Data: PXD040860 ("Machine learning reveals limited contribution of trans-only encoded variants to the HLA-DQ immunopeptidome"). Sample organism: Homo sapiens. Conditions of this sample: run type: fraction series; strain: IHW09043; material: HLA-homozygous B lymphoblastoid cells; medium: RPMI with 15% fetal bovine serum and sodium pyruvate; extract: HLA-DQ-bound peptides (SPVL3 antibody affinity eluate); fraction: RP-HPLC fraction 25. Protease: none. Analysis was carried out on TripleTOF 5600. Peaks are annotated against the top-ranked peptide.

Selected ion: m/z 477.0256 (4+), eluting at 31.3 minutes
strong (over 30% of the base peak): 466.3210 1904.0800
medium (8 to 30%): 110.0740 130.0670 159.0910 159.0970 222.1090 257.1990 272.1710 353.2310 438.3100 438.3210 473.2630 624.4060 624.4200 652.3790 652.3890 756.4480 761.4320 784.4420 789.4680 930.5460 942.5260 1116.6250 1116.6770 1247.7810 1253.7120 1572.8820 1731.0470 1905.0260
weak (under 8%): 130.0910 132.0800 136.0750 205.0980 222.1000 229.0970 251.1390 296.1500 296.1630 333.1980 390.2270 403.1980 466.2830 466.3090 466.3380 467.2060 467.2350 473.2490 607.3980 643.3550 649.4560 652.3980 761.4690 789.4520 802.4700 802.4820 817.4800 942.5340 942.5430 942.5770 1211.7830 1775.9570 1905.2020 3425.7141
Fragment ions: {"y2 +WK": 333.1980, "y3 +G": 390.2270, "y7": 817.4800, "y8 +L": 930.5460, "y9 +W": 1116.6250, "y10 +H": 1253.7120, "b3 +RPV": 353.2310, "b4 +L": 466.3090, "b5 +W": 652.3890, "b6 +H": 789.4520, "b13": 1572.8820, "y1-NH3": 130.0910, "a4": 438.3210, "a5": 624.4060, "Imm-H": 110.0740, "Imm-W": 159.0910}
Sequence: RPVLWHWLLRTGGWK [99%]
PTMs: none
Calculated mass: 1904.0686 Da
Error: +2.5 ppm
Intensity explained: 29%
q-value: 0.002
Species: Homo sapiens
Stretches of unproven order: R1-V3, L9-G12, W14-K15